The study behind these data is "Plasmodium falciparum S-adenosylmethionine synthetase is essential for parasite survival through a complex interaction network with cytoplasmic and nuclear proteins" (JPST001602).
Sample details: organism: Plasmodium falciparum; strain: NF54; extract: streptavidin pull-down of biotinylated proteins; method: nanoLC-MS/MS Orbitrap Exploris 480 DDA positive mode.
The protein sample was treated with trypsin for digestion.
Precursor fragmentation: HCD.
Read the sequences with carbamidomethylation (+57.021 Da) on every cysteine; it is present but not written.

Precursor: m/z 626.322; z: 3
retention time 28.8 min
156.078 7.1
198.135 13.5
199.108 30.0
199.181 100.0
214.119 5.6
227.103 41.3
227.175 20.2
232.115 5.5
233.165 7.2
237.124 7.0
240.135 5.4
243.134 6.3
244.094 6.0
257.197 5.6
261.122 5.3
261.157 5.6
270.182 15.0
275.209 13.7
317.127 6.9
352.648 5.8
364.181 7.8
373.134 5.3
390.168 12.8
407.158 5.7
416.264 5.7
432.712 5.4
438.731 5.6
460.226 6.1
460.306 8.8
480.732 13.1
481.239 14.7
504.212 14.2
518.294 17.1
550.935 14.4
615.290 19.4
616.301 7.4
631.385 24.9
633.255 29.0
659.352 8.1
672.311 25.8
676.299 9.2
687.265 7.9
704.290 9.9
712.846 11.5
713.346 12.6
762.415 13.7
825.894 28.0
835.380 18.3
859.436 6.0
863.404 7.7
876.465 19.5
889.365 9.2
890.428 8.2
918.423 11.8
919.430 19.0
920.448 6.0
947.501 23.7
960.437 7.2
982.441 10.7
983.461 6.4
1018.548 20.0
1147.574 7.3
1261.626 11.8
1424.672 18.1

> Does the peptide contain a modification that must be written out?
No modification to report.

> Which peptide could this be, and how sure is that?
- LIPEYNEAANMLNEKK | 99%

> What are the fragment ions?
{"a2": 199.181, "PE internal": 227.103, "PE-CO internal": 199.108, "PEYNE internal": 633.255, "y14++": 825.894, "y5": 631.385, "y8": 947.501, "b2": 227.175, "y9": 1018.548, "y7": 876.465, "y12": 1424.672, "y4": 518.294, "y14+++": 550.935, "PEYN internal": 504.212, "y6": 762.415, "y2": 275.209, "PEY internal": 390.168, "b6-NH3": 713.346, "y11": 1261.626, "y12++": 712.846, "PEYNEA internal": 704.290, "y10": 1147.574, "ANM internal": 317.127, "b7": 859.436, "NE internal": 244.094, "EYN internal": 407.158, "y2-H2O": 257.197, "y7++": 438.731}
Probably co-isolated: GVLFYGPPGCGK (2+, m/z 626.32): b3 270.182, y6 615.290, y7 672.311, y8 835.380, y9 982.441